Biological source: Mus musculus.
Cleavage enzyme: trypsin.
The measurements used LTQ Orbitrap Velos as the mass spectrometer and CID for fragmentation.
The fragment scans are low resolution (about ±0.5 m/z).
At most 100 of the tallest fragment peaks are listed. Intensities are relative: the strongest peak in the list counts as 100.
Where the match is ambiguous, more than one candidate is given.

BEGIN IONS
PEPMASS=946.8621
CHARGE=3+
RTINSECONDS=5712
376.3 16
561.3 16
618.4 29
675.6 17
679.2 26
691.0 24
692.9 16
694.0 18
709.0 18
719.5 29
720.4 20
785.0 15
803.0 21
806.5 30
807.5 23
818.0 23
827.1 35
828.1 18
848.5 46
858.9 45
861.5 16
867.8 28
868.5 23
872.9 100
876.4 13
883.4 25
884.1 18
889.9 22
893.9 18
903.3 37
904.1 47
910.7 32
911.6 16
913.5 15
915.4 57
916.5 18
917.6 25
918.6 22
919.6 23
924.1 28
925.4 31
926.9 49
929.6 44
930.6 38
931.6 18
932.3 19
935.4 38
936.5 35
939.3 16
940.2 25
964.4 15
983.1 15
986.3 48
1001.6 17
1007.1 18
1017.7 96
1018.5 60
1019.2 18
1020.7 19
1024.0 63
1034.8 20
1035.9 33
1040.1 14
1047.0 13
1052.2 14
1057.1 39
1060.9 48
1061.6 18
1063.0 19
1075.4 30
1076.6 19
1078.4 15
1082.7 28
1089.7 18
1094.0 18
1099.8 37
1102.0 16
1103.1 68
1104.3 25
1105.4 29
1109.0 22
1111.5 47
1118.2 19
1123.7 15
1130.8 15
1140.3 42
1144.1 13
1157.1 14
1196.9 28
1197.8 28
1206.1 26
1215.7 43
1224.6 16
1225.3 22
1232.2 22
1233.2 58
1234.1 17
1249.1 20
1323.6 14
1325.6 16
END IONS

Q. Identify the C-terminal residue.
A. Lysine, K.

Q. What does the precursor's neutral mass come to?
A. Multiplying (m/z − 1.00728) by 3 gives a neutral mass of 2837.564 Da.

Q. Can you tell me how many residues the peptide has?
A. Peptide length = 20 residues.

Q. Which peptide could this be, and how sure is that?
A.
1. [+229.1629]-K[+229.1629]ELLELEAMSMAVESTGNAK[+229.1629] (0.99)

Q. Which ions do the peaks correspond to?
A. 376.3 y1, 561.3 y3, 618.4 y4, 692.9 b8 2+, 719.5 y5, 806.5 y6, 867.8 b11 2+, 903.3 b12 2+, 935.4 y7, 1060.9 b15 2+, 1111.5 b16 2+, 1196.9 b18 2+, 1232.2 b19 2+, 1323.6 y11

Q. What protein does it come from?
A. Major vault protein (Mvp, Q9EQK5), residues 704 to 723.

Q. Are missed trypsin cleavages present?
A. Count: 1. Location: after K1.

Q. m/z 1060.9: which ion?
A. The signal at m/z 1060.9 is annotated b15 2+: the first 15 residues (KELLELEAMSMAVES), charge 2+.